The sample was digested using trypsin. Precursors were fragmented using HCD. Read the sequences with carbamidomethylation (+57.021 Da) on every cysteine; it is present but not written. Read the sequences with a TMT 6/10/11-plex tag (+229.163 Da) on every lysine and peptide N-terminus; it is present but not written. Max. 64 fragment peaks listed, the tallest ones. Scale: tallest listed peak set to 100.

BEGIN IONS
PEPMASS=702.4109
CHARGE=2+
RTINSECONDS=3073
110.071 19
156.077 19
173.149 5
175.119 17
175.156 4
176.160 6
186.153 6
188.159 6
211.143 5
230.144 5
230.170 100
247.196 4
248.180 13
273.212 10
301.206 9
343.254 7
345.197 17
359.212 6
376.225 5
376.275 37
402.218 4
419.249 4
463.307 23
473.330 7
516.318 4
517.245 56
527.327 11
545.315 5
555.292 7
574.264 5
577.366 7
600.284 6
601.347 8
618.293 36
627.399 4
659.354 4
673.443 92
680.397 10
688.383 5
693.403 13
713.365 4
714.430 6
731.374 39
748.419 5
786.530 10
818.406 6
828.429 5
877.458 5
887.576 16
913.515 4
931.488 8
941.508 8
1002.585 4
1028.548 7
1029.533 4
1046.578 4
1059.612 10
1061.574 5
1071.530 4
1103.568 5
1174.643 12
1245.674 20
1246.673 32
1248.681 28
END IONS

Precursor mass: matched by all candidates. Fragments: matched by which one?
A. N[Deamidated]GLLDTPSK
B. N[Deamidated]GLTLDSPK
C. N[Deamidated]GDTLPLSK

Option C.

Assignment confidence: 0.99
Explained peaks:
m/z 230.170: cleaved tag
m/z 673.443: y4
m/z 517.245: b3
m/z 731.374: b5
m/z 376.275: y1
m/z 618.293: b4
m/z 463.307: y2
m/z 345.197: b1
m/z 887.576: y6
m/z 693.403: p-H2O²⁺
m/z 786.530: y5
m/z 941.508: b7
m/z 1028.548: b8
m/z 600.284: b4-H2O
m/z 828.429: b6
m/z 211.143: int(LP)
m/z 402.218: b2
m/z 713.365: b5-H2O
m/z 913.515: a7